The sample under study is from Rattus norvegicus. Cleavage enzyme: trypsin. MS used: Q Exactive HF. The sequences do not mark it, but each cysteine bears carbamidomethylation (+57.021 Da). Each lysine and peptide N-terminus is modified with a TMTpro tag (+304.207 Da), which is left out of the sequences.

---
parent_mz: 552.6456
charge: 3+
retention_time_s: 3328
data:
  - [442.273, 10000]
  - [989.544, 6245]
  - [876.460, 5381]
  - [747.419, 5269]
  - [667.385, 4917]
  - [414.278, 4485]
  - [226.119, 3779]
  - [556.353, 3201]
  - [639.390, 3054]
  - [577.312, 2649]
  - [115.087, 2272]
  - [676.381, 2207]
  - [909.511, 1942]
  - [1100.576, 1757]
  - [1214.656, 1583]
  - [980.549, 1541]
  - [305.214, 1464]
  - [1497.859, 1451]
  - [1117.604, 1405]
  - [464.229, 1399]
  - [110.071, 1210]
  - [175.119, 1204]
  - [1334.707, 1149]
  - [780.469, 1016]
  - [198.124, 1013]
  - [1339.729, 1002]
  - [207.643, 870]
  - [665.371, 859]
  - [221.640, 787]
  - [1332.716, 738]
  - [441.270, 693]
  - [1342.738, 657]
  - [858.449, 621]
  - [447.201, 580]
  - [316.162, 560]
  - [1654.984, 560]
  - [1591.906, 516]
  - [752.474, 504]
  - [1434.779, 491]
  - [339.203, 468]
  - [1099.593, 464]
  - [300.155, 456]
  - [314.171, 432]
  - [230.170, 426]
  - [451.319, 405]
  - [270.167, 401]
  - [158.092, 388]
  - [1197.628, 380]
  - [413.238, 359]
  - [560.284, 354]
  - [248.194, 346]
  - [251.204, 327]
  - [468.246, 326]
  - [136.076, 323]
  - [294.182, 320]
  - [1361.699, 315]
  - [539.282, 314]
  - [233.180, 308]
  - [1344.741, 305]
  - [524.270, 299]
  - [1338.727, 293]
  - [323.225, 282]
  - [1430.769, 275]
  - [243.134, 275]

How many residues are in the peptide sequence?
A total of 12 residues.

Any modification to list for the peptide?
Negative.

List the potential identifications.
HPQLEAVLMGTR (confidence 0.99)

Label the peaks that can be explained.
442.27 b1, 989.54 y9, 876.46 y8, 747.42 y7, 667.39 b3, 414.28 a1, 226.12 int PQ, 639.39 a3, 577.31 y5, 676.38 y6, 909.51 b5, 1100.58 y10-NH3, 1214.66 y11, 980.55 b6, 305.21 intact tag, 1117.60 y10, 464.23 y4, 110.07 imm H, 175.12 y1, 780.47 b4, 198.12 int PQ-CO, 221.64 b1^2, 858.45 y8-H2O, 447.20 y4-NH3, 316.16 y3-NH3, 752.47 a4, 339.20 int PQL, 1099.59 y10-H2O, 300.16 int EAV, 314.17 int LEA, 270.17 b2^2, 158.09 y1-NH3, 1197.63 y11-NH3, 413.24 int LEAV, 560.28 y5-NH3, 468.25 int PQLE, 539.28 int PQLEA, 243.13 int LE

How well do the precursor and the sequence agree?
We calculate m/z 552.6456, so the error is 0.0 ppm.

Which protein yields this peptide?
FAD synthase (rCG_62600, A6J6F7), residues 381 to 392; it is shared, with other genes numbering 1.

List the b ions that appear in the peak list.
b1, b2, b3, b4, b5 and b6.